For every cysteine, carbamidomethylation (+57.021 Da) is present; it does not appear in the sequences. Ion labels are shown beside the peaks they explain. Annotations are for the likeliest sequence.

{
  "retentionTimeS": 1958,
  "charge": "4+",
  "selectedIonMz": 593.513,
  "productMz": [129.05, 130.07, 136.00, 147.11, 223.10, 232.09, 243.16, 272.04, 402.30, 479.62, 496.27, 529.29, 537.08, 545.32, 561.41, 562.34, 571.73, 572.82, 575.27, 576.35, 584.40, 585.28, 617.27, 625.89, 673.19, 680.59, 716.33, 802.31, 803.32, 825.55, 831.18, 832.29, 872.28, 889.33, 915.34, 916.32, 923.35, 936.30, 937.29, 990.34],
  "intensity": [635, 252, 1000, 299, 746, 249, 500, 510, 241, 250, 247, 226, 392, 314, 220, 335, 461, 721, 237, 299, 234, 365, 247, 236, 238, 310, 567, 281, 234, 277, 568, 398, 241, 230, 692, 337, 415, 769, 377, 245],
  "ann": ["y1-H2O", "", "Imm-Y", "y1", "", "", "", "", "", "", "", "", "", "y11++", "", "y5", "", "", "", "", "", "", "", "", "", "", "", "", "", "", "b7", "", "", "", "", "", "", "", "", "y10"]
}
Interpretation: TQHEDGYYQCVASNGVGKDDK
Probability correct: 90%
Modifications: only the fixed ones
Formula: C98H147N29O38S
Calculated mass: 2370.0183 Da
Bond coverage: 5 of 20
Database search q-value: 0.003
Protein match: Neuroglian-like (A0A913YNL4)
Taxon: Exaiptasia diaphana

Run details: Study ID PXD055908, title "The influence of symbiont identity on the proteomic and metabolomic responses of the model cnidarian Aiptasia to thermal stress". In terms of species, the sample is from Exaiptasia diaphana. Enzyme: trypsin. Fragmentation was carried out by HCD, with Orbitrap Fusion Lumos as the instrument. Low-resolution MS/MS; allow 0.5 m/z on fragment masses.